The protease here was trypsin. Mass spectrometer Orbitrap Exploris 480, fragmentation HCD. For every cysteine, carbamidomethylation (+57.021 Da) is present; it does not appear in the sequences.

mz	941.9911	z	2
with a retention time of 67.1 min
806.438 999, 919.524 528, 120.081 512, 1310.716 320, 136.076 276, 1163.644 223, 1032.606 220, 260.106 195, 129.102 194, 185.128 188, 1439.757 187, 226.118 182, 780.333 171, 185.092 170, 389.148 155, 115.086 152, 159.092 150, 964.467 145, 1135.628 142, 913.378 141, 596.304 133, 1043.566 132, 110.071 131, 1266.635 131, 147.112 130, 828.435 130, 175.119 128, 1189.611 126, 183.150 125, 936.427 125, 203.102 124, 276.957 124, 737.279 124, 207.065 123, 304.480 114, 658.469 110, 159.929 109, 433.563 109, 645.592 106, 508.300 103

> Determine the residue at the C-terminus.
Lysine, written K.

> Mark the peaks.
- y1, 147.11
- y6, 596.30
- y8, 806.44
- y9, 919.52
- y10, 1032.61
- y11, 1163.64
- y12, 1310.72
- y13, 1439.76
- b2, 185.13
- b8, 964.47
- y1-H2O, 129.10
- int. MQ, 260.11
- int. MQE, 389.15
- imm. F, 120.08

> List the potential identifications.
* LAMQEFMILPIGASSFK [0.99]

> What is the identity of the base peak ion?
That's y8 at m/z 806.438, in other words the last 8 residues (PIGASSFK), charge 1+.

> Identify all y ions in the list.
y1, y6, y8, y9, y10, y11, y12 and y13.